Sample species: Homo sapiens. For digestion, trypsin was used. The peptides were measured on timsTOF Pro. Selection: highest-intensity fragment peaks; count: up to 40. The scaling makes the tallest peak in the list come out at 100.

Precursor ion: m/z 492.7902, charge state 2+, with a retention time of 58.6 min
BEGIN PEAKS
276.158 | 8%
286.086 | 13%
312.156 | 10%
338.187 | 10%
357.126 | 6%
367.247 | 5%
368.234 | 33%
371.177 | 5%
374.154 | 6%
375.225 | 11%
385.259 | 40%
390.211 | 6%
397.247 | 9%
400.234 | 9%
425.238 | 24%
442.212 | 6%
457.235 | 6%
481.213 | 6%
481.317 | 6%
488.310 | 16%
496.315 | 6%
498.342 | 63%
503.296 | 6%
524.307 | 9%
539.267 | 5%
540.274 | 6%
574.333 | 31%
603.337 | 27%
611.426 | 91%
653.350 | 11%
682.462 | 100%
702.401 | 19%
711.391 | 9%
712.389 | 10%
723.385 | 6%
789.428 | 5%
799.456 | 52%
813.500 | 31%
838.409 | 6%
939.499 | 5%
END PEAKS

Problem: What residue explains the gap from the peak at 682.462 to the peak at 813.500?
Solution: That is a gap of 131.038, so it matches methionine (M) (residue mass 131.040).

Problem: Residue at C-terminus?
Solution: R, that is, arginine.

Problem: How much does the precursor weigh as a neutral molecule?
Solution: With 1.00728 as the proton mass, (m/z − 1.00728) × 2 = 983.566 Da.

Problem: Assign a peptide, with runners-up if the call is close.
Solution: GNMALLPIR (99%)

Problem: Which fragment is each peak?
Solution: 286.086 = b3-NH3; 357.126 = b4-NH3; 367.247 = y3-H2O; 368.234 = y3-NH3; 374.154 = b4; 385.259 = y3; 481.317 = y4-NH3; 498.342 = y4; 611.426 = y5; 682.462 = y6; 813.500 = y7